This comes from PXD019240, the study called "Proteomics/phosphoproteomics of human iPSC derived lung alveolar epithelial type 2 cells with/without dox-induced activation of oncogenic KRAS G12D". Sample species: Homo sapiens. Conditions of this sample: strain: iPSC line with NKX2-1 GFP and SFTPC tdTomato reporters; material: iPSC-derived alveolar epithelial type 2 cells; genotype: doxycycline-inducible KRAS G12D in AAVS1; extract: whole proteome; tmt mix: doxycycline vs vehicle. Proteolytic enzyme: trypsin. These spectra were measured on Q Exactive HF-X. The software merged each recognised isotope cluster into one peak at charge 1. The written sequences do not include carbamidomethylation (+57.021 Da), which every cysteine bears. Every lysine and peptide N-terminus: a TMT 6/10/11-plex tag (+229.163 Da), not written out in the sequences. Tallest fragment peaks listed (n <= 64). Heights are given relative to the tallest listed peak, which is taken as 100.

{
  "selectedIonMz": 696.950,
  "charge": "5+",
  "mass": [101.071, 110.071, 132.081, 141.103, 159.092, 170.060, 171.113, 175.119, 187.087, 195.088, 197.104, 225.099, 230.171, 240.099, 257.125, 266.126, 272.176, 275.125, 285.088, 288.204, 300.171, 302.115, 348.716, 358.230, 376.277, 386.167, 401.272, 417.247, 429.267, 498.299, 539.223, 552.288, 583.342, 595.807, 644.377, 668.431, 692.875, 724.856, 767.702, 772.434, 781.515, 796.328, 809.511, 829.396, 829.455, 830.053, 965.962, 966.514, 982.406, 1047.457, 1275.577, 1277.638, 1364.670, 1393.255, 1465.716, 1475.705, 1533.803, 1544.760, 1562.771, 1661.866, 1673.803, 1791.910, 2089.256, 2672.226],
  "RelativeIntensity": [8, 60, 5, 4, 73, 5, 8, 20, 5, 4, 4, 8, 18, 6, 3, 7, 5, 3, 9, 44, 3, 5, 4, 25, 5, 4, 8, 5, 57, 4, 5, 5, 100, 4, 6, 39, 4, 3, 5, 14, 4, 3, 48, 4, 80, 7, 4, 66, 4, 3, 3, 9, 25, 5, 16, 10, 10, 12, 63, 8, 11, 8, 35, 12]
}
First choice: QAPGLLWDASHQQEQPTSSSHHGGAGAVEIR
Estimated probability: 99%
Modifications: only the fixed ones
Chemical formula: C146[13C]4H231N46[15N]O49
Calculated mass: 3479.7133 Da
Intensity explained: 83%
Measured neutral mass: 3479.714 Da
Matched peaks:
m/z 101.071: Q immonium
m/z 110.071: H immonium
m/z 159.092: W immonium
m/z 171.113: int(GL)
m/z 175.119: y1
m/z 195.088: int(HG)
m/z 197.104: int(SH-CO)
m/z 225.099: int(SH)
m/z 230.171: tag ion
m/z 257.125: int(QQ)
m/z 266.126: int(HQ)
m/z 272.176: int(LW-CO)
m/z 275.125: int(HH)
m/z 288.204: y2
m/z 300.171: int(LW)
m/z 302.115: int(WD)
m/z 358.230: b1
m/z 386.167: int(QQE)
m/z 401.272: a2
m/z 417.247: y3
m/z 429.267: b2
m/z 552.288: y11++
m/z 583.342: b4
m/z 595.807: y12++
m/z 644.377: y6
m/z 724.856: y15-NH3++
m/z 772.434: y8
m/z 781.515: a6
m/z 809.511: b6
m/z 829.455: y9
m/z 965.962: y19-NH3++
m/z 966.514: y10
m/z 1277.638: y13
m/z 1364.670: y14
m/z 1465.716: y15
m/z 1533.803: b12
m/z 1544.760: y16-H2O
m/z 1562.771: y16
m/z 1661.866: b13
m/z 1673.803: y17-NH3
m/z 2672.226: y25